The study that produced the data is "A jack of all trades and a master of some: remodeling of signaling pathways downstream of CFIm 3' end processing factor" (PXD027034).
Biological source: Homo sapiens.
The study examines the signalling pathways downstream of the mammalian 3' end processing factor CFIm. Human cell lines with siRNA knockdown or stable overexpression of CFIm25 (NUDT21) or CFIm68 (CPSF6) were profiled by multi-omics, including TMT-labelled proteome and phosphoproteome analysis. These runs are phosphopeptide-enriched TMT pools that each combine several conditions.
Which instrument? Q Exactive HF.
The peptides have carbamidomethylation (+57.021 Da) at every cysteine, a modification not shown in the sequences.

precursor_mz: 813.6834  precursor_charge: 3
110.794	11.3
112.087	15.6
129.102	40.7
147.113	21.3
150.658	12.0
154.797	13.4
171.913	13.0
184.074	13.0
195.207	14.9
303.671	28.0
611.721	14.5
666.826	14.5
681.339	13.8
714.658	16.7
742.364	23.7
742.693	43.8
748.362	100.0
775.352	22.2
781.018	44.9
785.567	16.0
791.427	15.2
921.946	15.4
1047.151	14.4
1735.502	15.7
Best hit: no peptide assigned
Precursor neutral mass: 2438.028 Da